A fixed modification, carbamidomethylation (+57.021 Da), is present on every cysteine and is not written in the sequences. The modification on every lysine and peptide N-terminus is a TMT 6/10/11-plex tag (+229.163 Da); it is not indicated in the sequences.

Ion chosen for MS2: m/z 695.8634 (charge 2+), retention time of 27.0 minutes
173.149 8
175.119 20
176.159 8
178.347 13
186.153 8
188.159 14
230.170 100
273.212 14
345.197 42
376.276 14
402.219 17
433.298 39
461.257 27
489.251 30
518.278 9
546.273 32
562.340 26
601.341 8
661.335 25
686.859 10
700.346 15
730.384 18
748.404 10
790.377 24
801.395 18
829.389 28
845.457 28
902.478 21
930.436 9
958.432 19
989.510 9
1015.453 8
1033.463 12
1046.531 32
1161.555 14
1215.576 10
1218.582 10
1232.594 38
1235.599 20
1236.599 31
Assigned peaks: 376.276 y1, 433.298 y2, 562.340 y3, 748.404 y5, 845.457 y6, 902.478 y7, 989.510 y8, 1046.531 y9, 345.197 b1, 402.219 b2, 489.251 b3, 546.273 b4, 700.346 b6, 829.389 b7, 958.432 b8, 1015.453 b9, 461.257 a3, 518.278 a4, 801.395 a7, 930.436 a8, 686.859 parent-H2O^2, 230.170 whole tag
Peptide matches:
1) DGSGPGEEGK | high
Chemical formula: C52[13C]8H97N13[15N]2O22; Monoisotopic mass: 1389.7142 Da; Error: -1.4 ppm; Explained intensity: 65%; Protein match: Exocyst complex component 8 (EXOC8, Q8IYI6); Residues: 149-158

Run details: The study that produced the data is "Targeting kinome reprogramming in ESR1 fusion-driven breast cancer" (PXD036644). Species in the dataset: Homo sapiens and Mus musculus. Cryo-pulverized tumors lysed in 8M urea, LysC/trypsin digested, TMT11 labelled, high-pH RP fractionated (96 to 25 fractions); Fe-NTA phosphopeptide enrichment; Easy-nLC 1200 with Orbitrap Fusion Lumos, HCD. Sample details: material: patient-derived xenograft tumor; clinical group: ER-positive breast cancer; fraction: 05. Proteins were proteolysed with trypsin. Dissociation method: HCD.